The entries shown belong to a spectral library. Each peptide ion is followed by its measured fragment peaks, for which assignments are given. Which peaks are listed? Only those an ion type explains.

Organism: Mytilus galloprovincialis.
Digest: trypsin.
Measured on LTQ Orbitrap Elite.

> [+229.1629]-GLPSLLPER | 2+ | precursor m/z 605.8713
- (175.119 89) "y1"
- (230.170 81) "whole tag"
- (259.197 15) "a1"
- (280.165 18) "int. LPS-H2O"
- (287.136 11) "y2-NH3"
- (287.192 72) "b1"
- (298.176 41) "int. LPS"
- (372.281 71) "a2"
- (384.188 73) "y3-NH3"
- (400.275 76) "b2"
- (401.214 44) "y3"
- (411.261 13) "int. LPSL"
- (497.273 11) "y4-NH3"
- (497.327 6) "b3"
- (514.298 11) "y4"
- (556.366 21) "a4"
- (566.346 21) "b4-H2O"
- (584.360 100) "b4"
- (669.450 62) "a5"
- (679.433 10) "b5-H2O"
- (697.444 79) "b5"
- (714.414 15) "y6"
- (794.441 9) "y7-NH3"
- (810.530 18) "b6"
- (811.467 74) "y7"
Confidence in the match: 99%